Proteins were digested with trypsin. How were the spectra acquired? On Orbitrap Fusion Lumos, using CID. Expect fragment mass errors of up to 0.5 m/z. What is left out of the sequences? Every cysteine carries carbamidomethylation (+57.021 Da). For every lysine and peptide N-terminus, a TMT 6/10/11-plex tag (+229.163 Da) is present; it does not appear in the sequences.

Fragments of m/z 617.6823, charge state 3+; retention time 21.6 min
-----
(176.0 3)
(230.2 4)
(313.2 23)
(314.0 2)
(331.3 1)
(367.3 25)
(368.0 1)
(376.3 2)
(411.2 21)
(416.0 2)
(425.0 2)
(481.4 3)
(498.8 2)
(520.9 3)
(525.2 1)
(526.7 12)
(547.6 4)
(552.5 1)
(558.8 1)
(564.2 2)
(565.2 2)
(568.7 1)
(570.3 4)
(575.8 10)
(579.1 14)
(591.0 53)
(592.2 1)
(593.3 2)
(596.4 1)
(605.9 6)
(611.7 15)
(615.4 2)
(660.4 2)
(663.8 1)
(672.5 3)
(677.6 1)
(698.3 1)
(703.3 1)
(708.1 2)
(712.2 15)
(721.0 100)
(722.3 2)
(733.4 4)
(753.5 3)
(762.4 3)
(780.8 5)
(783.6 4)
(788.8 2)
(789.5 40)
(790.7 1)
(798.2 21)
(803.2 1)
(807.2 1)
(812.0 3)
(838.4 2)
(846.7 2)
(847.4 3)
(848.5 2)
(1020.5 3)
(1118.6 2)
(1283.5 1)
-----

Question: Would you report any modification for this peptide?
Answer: Yes, the peptide carries phosphorylation on T1.

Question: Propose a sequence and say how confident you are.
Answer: T[+79.9663]PNGPNIDKK (very strong)

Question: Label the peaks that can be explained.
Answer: 733.4 y2, 367.3 y2^2, 615.4 y7^2, 672.5 y8^2, 721.0 y9^2, 411.2 b1, 1118.6 b8, 712.2 y9-18^2, 1020.5 b8-98, 611.7 prec-18^3

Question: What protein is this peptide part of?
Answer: Heat shock protein 105 kDa (HSPH1, Q92598), residues 815 to 824.

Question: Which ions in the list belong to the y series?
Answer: y2, y7, y8 and y9.

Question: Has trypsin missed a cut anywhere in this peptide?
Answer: 1, after K9.

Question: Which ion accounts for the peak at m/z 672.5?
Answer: m/z: 672.5 | Ion: y8^2 | Description: the last 8 residues (NGPNIDKK), charge 2+